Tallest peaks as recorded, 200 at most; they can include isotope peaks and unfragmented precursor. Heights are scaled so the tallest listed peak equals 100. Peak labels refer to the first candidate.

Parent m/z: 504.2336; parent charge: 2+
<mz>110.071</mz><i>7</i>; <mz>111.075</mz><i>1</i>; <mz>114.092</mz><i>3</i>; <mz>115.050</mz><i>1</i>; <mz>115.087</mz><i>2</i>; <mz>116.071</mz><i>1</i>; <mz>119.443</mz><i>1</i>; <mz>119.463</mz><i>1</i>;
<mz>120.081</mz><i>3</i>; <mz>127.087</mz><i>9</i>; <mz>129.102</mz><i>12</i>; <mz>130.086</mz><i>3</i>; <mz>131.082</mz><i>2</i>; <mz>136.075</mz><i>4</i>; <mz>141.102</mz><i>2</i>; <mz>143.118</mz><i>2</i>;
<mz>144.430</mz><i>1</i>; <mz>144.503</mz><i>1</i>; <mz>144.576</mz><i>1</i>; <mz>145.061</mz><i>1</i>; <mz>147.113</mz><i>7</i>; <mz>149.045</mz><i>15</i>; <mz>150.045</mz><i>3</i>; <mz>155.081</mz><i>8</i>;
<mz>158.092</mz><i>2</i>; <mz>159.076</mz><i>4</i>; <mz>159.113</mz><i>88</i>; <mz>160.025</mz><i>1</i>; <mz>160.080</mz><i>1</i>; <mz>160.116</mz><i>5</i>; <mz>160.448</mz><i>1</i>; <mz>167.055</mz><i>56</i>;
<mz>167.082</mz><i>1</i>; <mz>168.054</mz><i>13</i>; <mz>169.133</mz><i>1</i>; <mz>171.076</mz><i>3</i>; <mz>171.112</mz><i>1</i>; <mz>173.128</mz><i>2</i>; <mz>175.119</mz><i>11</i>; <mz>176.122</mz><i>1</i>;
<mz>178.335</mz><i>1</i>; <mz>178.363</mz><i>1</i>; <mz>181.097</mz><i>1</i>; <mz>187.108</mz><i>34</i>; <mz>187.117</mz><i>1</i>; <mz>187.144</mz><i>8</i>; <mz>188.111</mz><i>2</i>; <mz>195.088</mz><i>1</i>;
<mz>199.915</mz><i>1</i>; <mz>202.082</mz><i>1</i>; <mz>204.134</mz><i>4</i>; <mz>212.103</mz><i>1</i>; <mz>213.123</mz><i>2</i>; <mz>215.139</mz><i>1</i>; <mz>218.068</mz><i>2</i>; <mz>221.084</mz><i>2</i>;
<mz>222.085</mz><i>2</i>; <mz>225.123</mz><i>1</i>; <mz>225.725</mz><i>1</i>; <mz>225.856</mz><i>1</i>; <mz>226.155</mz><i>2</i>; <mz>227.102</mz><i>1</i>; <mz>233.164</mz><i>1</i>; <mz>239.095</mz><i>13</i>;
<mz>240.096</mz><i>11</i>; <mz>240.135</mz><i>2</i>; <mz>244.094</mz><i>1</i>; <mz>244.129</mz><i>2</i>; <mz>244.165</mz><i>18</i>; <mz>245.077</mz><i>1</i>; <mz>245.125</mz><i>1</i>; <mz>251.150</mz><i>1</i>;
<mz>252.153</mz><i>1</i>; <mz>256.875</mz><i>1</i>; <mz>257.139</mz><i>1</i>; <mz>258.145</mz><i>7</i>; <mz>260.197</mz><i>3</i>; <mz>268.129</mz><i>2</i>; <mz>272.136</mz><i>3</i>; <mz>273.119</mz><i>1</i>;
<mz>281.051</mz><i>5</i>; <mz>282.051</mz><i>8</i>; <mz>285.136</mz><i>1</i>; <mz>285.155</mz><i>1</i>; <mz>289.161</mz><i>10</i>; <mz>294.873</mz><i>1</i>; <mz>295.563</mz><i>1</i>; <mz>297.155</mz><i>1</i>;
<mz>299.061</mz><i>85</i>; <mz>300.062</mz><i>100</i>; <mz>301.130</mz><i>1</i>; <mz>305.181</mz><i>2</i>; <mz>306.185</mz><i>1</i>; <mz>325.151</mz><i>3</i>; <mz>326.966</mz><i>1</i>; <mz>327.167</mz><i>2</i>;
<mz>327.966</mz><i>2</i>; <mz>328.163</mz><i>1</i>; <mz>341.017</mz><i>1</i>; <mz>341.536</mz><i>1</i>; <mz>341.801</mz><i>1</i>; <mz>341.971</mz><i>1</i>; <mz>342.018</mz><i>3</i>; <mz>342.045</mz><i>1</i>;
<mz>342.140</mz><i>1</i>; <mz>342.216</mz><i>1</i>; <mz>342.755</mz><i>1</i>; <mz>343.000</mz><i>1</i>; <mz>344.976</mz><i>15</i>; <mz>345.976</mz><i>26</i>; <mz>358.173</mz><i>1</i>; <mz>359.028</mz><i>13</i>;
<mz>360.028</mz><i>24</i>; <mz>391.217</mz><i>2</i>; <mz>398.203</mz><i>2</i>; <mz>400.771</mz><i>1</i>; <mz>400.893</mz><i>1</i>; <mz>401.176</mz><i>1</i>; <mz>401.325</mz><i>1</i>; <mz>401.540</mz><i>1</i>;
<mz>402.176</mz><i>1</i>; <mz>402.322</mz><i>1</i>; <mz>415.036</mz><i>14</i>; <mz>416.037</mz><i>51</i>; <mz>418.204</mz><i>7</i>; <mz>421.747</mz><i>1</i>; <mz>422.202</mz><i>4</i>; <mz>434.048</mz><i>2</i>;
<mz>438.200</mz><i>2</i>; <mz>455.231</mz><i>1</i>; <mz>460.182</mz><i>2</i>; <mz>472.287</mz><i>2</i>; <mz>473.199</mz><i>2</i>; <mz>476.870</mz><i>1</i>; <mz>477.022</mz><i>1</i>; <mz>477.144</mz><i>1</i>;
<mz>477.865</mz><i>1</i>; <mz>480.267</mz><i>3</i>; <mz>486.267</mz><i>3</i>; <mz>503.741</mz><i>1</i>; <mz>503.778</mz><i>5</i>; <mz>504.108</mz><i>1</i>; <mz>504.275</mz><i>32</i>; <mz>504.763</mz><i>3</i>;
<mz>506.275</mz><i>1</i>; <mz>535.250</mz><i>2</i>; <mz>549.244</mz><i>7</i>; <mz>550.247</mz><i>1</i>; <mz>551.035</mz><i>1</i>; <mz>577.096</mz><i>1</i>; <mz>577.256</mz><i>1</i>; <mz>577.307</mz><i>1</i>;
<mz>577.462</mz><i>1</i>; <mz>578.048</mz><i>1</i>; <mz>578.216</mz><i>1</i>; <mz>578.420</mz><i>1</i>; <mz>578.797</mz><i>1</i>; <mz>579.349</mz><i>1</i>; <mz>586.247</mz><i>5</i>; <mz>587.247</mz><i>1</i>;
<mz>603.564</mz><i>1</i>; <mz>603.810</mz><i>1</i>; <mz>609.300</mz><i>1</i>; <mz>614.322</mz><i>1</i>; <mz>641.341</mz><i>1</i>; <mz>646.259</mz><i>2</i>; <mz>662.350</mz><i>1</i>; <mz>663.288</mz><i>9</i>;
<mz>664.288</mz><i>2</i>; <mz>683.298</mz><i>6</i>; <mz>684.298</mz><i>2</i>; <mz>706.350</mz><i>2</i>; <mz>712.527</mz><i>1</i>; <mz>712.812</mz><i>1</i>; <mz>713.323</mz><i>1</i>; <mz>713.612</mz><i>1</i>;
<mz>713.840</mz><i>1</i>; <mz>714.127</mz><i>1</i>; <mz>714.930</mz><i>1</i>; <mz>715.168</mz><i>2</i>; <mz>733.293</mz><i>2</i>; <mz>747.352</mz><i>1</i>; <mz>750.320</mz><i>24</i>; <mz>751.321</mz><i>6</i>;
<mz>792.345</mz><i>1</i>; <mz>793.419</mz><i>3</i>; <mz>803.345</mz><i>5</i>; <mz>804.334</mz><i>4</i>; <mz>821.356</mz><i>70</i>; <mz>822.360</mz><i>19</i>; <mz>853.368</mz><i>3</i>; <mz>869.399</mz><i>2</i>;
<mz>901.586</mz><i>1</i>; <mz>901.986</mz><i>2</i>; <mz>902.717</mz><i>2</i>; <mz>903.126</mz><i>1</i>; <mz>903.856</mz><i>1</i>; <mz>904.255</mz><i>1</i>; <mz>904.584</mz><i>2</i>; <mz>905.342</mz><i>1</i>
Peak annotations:
- 175.119: y1
- 289.161: y2
- 418.204: y3
- 549.244: y4
- 663.288: y5
- 750.320: y6
- 821.356: y7
- 187.108: b2
- 258.145: b3
- 158.092: y1-NH3
- 272.136: y2-NH3
- 401.176: y3-NH3
- 646.259: y5-NH3
- 733.293: y6-NH3
- 803.345: y7-H2O
- 804.334: y7-NH3
- 402.176: y7-H2O²⁺
- 240.135: b3-H2O
- 327.167: b4-H2O
- 159.113: a2
- 273.119: int(ASN)
- 160.116: a2 13C
- 176.122: y1 13C
- 188.111: b2 13C
- 550.247: y4 13C
- 664.288: y5 13C
- 751.321: y6 13C
- 822.360: y7 13C
Assignment: SVASNMENR (99%)
Elemental formula: C38H66N14O16S | Mass error: +2.4 ppm | Explained intensity: 29% | Backbone bonds with an ion: 7 of 8 | Protein: Protein transport protein SEC31 (A0A0F7SQD3)

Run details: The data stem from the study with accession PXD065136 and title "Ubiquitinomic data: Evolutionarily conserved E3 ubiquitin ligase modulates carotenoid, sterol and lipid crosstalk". The sample is from Phaffia rhodozyma. Experimental condition: strain: CBS 6938; material: cells; time: 12 h culture; extract: K-ε-GG ubiquitin remnant peptide enrichment. Proteins were digested with trypsin. Instrument: Q Exactive HF-X (fragmentation by HCD).